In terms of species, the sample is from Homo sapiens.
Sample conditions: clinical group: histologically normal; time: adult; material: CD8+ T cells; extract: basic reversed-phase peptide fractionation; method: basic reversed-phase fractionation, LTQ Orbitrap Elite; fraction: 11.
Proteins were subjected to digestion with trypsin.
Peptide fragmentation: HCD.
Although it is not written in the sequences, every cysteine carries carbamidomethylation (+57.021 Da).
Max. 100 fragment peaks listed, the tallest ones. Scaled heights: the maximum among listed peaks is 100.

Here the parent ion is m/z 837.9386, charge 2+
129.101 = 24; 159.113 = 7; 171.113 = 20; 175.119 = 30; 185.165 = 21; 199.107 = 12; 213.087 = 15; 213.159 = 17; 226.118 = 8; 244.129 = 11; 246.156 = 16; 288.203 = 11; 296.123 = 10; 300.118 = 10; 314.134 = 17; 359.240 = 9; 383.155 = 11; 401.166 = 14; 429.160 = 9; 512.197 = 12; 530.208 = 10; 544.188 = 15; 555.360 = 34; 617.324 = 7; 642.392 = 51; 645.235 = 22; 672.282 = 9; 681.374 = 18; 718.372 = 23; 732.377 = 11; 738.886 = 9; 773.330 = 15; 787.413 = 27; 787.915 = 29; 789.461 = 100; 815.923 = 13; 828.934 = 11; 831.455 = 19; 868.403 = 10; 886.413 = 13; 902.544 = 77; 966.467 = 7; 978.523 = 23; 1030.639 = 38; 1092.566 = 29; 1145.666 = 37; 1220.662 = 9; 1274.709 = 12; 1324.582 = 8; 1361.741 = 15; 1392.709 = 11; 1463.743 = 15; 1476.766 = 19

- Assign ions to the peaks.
  y1 +R (175.119) | y2 +A (246.156) | y3 +I (359.240) | y5 +PV (555.360) | y6 +S (642.392) | y7 +F (789.461) | y8 +L (902.544) | y9 +K (1030.639) | y10 +D (1145.666) | y11 +E (1274.709) | y12 +S (1361.741) | y12^2 (681.374) | y13 +D (1476.766) | y13^2 (738.886) | y14^2 +P (787.413) | b2 +TP (199.107) | b3 +D (314.134) | b4 +S (401.166) | b5 +E (530.208) | b6 +D (645.235) | b7 +K (773.330) | b8 +L (886.413) | b3-H2O (296.123) | b4-H2O (383.155) | b5-H2O (512.197) | b8-H2O (868.403) | a2 (171.113) | prec-H2O^2 (828.934) | internal VI-CO (185.165) | internal PD (213.087) | internal VI (213.159) | internal DK (244.129) | internal PDS (300.118) | internal PDSE (429.160) | internal PDSED (544.188) | internal PDSEDK (672.282) | y14^2 isotope (787.915)

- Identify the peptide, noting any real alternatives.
  TPDSEDKLFSPVIAR (high)

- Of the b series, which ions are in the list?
  b2, b3, b4, b5, b6, b7 and b8.

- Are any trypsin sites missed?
  Missed cleavages: 1; C-terminal to K7.

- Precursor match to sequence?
  The error is +0.1 ppm relative to the theoretical m/z of 837.9385.